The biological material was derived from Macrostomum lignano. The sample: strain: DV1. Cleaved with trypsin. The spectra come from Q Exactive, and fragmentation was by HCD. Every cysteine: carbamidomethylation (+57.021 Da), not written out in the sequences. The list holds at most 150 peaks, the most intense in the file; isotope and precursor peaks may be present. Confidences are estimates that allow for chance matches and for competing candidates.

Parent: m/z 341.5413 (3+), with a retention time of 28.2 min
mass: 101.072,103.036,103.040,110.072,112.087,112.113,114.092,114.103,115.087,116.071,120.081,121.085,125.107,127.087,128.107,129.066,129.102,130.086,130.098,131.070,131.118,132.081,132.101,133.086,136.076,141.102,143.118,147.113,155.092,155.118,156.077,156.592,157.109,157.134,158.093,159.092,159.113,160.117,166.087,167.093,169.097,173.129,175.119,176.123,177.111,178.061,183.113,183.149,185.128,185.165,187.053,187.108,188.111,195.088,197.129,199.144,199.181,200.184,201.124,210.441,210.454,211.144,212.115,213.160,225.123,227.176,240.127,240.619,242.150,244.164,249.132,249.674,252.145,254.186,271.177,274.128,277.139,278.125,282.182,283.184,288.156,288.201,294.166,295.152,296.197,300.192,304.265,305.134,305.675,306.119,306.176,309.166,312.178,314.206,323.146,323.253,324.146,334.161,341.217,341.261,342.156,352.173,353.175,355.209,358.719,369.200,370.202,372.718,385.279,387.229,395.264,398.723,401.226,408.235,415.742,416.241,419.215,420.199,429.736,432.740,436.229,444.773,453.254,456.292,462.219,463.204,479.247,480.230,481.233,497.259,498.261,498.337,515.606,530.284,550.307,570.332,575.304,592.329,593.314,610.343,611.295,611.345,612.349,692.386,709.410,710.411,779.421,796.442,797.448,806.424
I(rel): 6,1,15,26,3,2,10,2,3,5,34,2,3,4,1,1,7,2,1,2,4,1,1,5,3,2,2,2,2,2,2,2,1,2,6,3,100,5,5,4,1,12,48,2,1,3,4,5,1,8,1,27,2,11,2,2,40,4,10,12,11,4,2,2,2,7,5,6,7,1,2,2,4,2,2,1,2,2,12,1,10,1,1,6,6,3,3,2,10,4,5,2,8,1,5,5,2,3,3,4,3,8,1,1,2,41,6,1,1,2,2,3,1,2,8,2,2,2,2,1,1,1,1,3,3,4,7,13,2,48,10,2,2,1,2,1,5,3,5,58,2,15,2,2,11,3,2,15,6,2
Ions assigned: 175.119 y1 +R, 312.178 y2 +H, 156.592 y2²⁺, 369.200 y3 +G, 497.259 y4 +Q, 249.132 y4²⁺, 610.343 y5 +L, 305.675 y5²⁺, 709.410 y6 +V, 355.209 y6²⁺, 796.442 y7 +S, 398.723 y7²⁺, 227.176 b2 +IL, 314.206 b3 +S, 157.109 y1-H2O, 158.093 y1-NH3, 294.166 y2-H2O, 295.152 y2-NH3, 352.173 y3-NH3, 479.247 y4-H2O, 480.230 y4-NH3, 240.619 y4-NH3²⁺, 593.314 y5-NH3, 692.386 y6-NH3, 779.421 y7-NH3, 296.197 b3-H2O, 395.264 b4-H2O, 199.181 a2, 159.113 SV-CO internal, 167.093 GH-CO internal, 169.097 SV-H2O internal, 173.129 LS-CO internal, 183.113 LS-H2O internal, 185.165 VL-CO internal, 187.108 SV internal, 195.088 GH internal, 201.124 LS internal, 213.160 VL internal, 242.150 LQ internal, 282.182 LSV-H2O internal, 300.192 LSV internal, 323.146 QGH internal, 341.217 VLQ internal, 436.229 LQGH internal, 101.072 imm(Q), 110.072 imm(H), 112.087 imm(R-NH3), 160.117 SV-CO internal+i, 176.123 y1+i, 188.111 SV internal+i, 200.184 a2+i, 283.184 LSV-H2O internal+i, 306.176 y5²⁺+i, 353.175 y3-NH3+i, 370.202 y3+i, 481.233 y4-NH3+i, 498.261 y4+i, 611.345 y5+i, 612.349 y5+2i, 710.411 y6+i, 797.448 y7+i
Leading candidate: ILSVLQGHR, 99%
PTMs: none; Formula: C45H79N15O12; Calculated monoisotopic mass: 1021.6033 Da; Precursor mass error: -1.2 ppm; Intensity explained: 69%; Bonds covered: 7 of 8; Observed mass: 1021.602 Da